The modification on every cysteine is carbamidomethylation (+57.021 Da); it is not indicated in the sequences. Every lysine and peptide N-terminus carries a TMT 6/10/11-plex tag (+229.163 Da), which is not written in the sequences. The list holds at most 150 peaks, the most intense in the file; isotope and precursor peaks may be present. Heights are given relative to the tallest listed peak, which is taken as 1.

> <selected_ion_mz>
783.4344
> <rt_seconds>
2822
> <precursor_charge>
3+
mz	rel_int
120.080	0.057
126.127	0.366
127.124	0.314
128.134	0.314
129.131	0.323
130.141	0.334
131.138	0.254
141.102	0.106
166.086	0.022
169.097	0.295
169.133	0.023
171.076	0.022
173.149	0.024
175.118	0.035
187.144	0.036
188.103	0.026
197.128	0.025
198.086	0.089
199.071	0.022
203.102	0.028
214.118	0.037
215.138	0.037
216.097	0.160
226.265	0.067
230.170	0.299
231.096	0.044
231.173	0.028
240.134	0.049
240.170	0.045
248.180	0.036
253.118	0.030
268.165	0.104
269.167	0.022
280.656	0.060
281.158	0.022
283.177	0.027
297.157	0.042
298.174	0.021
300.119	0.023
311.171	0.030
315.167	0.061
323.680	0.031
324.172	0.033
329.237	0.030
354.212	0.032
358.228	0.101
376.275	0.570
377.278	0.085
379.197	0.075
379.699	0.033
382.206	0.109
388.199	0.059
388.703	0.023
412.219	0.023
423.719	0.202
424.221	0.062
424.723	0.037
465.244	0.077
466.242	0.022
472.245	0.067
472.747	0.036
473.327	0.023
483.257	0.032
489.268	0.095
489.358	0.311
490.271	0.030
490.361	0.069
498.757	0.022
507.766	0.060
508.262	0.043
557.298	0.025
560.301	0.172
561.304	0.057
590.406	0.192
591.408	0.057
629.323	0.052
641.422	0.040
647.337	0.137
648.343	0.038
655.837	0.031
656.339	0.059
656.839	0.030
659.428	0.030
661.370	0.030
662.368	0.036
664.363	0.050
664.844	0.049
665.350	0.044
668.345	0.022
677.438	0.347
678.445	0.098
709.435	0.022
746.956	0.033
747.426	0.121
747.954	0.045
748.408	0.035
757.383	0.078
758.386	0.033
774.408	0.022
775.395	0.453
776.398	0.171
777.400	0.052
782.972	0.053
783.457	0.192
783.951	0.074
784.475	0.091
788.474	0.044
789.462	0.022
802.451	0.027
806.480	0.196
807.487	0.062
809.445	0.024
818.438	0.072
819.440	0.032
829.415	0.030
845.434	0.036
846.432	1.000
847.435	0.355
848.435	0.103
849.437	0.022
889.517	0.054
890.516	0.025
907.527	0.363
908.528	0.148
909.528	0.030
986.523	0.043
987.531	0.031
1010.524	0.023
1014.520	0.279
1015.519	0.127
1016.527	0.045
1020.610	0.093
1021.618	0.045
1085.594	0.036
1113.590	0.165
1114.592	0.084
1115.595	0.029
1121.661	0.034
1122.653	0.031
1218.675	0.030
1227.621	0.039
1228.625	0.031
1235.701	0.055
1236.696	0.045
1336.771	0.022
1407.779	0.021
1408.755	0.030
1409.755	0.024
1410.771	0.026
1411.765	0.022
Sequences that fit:
1. QMASQAPAVNTLTESTLK (0.99)
Elemental formula: C95[13C]8H176N24[15N]2O33S | Precursor error: -0.4 ppm | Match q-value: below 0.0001 | Protein match: Nuclear pore complex protein Nup214 (NUP214, P35658) | Location: 1100-1117 | Organism: Homo sapiens | Observed mass: 2347.281 Da | Residues whose order the peaks leave open: P7-A8
Peak annotations: tag reporter 126.127; tag reporter 127.124; tag reporter 128.134; tag reporter 129.131; tag reporter 130.141; tag reporter 131.138; int. AP-28 141.102; int. AP 169.097; int. TL-28 187.144; int. SQ-28 188.103; int. TL-18 197.128; int. SQ-18 198.086; int. TE-28 203.102; int. VN 214.118; int. TL 215.138; int. SQ 216.097; intact tag 230.170; int. TE 231.096; intact tag iso1 231.173; int. APA 240.134; int. PAV 268.165; int. PAV iso1 269.167; int. QAP 297.157; int. VNT 315.167; b1 358.228; y1 376.275; y1 iso1 377.278; int. PAVN 382.206; b2-17 472.245; int. PAVNT 483.257; b2 489.268; y2 489.358; b2 iso1 490.271; y2 iso1 490.361; b3 560.301; b3 iso1 561.304; y3 590.406; y3 iso1 591.408; b4-18 629.323; b4 647.337; b4 iso1 648.343; y4-18 659.428; y17^3 664.363; y4 677.438; y4 iso1 678.445; b5-18 757.383; b5-18 iso1 758.386; b5 775.395; b5 iso1 776.398; b5 iso2 777.400; y5-18 788.474; y5 806.480; y5 iso1 807.487; a6 818.438; a6 iso1 819.440; b6 846.432; b6 iso1 847.435; b6 iso2 848.435; b6 iso3 849.437; y6-18 889.517; y6-18 iso1 890.516; y6 907.527; y6 iso1 908.528; y6 iso2 909.528; a8 986.523; a8 iso1 987.531; b8 1014.520; b8 iso1 1015.519; b8 iso2 1016.527; y7 1020.610; y7 iso1 1021.618; a9 1085.594; b9 1113.590; b9 iso1 1114.592; b9 iso2 1115.595; y8 1121.661; y9-17 1218.675; b10 1227.621; b10 iso1 1228.625; y9 1235.701; y9 iso1 1236.696

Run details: The analysed material came from Homo sapiens. Sample details: strain: SaOS-2; material: osteosarcoma cells; tmt mix: MST4 overexpression and empty vector control, three replicates each. Peptides were produced with trypsin as the protease. How were the spectra acquired? On Orbitrap Fusion, using HCD.